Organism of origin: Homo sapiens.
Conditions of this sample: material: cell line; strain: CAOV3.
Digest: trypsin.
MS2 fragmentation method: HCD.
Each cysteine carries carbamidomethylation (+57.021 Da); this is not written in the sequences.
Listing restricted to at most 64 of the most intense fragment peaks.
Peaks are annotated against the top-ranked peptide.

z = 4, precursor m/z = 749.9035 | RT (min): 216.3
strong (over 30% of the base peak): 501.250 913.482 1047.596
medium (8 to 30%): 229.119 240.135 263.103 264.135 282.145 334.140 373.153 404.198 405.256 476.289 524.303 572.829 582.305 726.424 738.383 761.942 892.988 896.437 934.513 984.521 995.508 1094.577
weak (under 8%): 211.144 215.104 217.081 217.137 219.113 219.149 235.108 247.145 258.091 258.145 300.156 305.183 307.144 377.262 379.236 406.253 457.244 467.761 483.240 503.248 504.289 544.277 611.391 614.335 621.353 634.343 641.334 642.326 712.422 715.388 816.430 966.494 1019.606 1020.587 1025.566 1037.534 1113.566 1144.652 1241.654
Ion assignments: 307.144 y2, 404.198 y3, 501.250 y4, 614.335 y5, 715.388 y6, 816.430 y7, 913.482 y8, 457.244 y8^2, 984.521 y9, 1113.566 y10, 611.391 b5, 934.513 b8, 467.761 b8^2, 1047.596 b9, 524.303 b9^2, 1144.652 b10, 572.829 b10^2, 621.353 b11^2, 726.424 b13^2, 761.942 b14^2, 892.988 b16^2, 483.240 y4-H2O, 1019.606 a9, 211.144 internal LP, 215.104 internal DV, 219.113 internal AF, 229.119 internal LD, 235.108 internal FD-CO, 258.091 internal PC, 263.103 internal FD, 282.145 internal VEA-H2O, 300.156 internal VEA, 334.140 internal AFD, 379.236 internal PPIA, 476.289 internal PPPIA, 544.277 internal PIAFD, 641.334 internal PPIAFD
Likeliest peptide: LLRLDGHELPPPIAFDVEAPTTLPPCK - 99%
Formula: C137H218N34O39S
Matched intensity: 70%
Bonds covered: 17 of 26
Observed mass: 2995.585 Da